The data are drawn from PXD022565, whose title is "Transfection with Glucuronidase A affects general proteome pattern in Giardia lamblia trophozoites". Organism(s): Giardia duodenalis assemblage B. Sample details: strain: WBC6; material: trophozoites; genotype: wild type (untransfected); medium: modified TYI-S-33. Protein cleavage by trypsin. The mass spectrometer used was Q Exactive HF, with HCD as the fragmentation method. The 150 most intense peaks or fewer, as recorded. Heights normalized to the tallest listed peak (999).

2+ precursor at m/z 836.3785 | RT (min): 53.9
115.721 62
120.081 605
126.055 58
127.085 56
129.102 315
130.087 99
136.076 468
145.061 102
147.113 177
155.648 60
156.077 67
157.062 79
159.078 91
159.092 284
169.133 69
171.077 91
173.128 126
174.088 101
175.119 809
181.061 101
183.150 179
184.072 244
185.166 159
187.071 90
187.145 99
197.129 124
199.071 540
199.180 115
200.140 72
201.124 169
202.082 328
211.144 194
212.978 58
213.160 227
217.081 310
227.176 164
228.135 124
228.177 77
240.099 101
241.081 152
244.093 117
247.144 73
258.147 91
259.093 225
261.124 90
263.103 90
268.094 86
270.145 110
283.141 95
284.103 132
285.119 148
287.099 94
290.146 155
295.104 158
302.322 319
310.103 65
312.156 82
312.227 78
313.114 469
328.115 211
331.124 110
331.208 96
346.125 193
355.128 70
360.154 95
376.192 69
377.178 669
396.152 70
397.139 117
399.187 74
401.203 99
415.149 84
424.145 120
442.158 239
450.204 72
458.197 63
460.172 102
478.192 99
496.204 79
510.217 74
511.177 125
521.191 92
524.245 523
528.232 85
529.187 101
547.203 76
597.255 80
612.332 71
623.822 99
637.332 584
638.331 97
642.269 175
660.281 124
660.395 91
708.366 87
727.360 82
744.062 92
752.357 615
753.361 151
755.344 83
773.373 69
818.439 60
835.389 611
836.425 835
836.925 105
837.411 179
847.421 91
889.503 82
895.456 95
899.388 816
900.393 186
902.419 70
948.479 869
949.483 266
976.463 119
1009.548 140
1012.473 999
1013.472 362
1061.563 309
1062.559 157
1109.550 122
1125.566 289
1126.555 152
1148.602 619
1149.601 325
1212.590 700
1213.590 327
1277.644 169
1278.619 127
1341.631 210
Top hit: GGSEESLLM[Oxidation]DLFSDR (prob. 99%)
Modifications: oxidation on M9; Chemical formula: C69H110N18O28S; Monoisotopic mass: 1670.7458 Da; Mass error: -2.0 ppm; Bond coverage: 12 of 14; Measured neutral mass: 1670.742 Da; Order taken from the database: G1-S3
Ions assigned: 120.081 immonium F, 145.061 int GS, 173.128 int SL-CO, 174.088 a3, 175.119 y1, 184.072 b3-H2O, 199.071 int SE-H2O, 199.180 int LL-CO, 201.124 int SL, 202.082 b3, 217.081 int SE, 227.176 int LL, 241.081 int EE-H2O, 259.093 int EE, 290.146 y2, 313.114 b4-H2O, 328.115 int SEE-H2O, 331.124 b4, 346.125 int SEE, 360.154 y3-NH3, 377.178 y3, 442.158 b5-H2O, 450.204 y7^2, 460.172 b5, 524.245 y4, 529.187 b6-H2O, 547.203 b6, 637.332 y5, 638.331 y5 isotope, 642.269 b7-H2O, 660.281 b7, 752.357 y6, 753.361 y6 isotope, 773.373 b8, 835.389 y7-CH4SO, 899.388 y7, 900.393 y7 isotope, 948.479 y8-CH4SO, 949.483 y8-CH4SO isotope, 1012.473 y8, 1013.472 y8 isotope, 1061.563 y9-CH4SO, 1062.559 y9-CH4SO isotope, 1125.566 y9, 1212.590 y10, 1213.590 y10 isotope, 1277.644 y11-CH4SO, 1341.631 y11